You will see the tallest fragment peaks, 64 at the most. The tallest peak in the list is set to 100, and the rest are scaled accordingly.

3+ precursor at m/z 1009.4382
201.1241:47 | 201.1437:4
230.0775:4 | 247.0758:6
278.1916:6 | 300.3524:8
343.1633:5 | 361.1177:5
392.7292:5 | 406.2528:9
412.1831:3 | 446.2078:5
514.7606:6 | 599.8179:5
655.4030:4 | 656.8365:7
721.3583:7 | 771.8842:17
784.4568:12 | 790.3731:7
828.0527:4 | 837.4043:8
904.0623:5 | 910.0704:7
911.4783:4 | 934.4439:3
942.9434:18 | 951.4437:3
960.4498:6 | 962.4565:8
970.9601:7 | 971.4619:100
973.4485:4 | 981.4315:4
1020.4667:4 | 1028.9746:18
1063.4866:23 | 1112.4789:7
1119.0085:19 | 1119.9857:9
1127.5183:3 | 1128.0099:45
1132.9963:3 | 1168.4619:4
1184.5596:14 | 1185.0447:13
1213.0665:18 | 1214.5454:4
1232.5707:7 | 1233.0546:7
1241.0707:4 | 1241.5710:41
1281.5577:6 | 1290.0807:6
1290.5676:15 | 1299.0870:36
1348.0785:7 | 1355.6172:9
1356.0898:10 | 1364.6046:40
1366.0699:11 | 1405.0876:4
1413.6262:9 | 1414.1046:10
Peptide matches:
- TVMDGGLES[+79.9663]DGPNMTENGLEDESR[+6.0201]PQR[+6.0201] 0.99
Mods: phosphorylation on S9, a heavy SILAC label on R24 and a heavy SILAC label on R27
Elemental formula: C104[13C]12H189N36O52PS2
Bond coverage: 16 of 26
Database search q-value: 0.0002
From protein: RNA-binding protein FXR2 (FXR2, P51116)
Organism: Homo sapiens
Precursor neutral mass: 3025.293 Da
Annotated peaks: 201.1241 is b2; 230.0775 is DGG internal; 247.0758 is MD internal; 343.1633 is DGGL internal; 361.1177 is MDGG internal; 392.7292 is y6^2; 406.2528 is y3; 514.7606 is y8^2; 599.8179 is y10^2; 655.4030 is y5; 656.8365 is y11^2; 721.3583 is y12^2; 771.8842 is y13^2; 784.4568 is y6; 837.4043 is y14^2; 934.4439 is y16-NH3^2; 942.9434 is y16^2; 962.4565 is y17-H2O^2; 971.4619 is y17^2; 1020.4667 is y18-NH3^2; 1028.9746 is y18^2; 1063.4866 is y19-H3PO4^2; 1112.4789 is y19^2; 1128.0099 is y20-H3PO4^2; 1184.5596 is y21-H3PO4^2; 1213.0665 is y22-H3PO4^2; 1241.5710 is y23-H3PO4^2; 1281.5577 is y23-H2O^2; 1290.5676 is y23^2; 1299.0870 is y24-H3PO4^2; 1348.0785 is y24^2; 1364.6046 is y25-H3PO4^2; 1405.0876 is y25-NH3^2

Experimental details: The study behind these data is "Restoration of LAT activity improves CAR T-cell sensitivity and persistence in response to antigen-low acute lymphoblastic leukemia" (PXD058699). The sample material stems from Homo sapiens. Sample details: strain: Jurkat (CD22BBz CAR clone) co-incubated with NALM6; material: cells; time: 15 min co-incubation; extract: phosphopeptides (TiO2 and Fe-NTA enrichment); fraction: high pH fraction 11. The sample was digested using trypsin. Instrument: Q Exactive HF-X; fragmentation: HCD.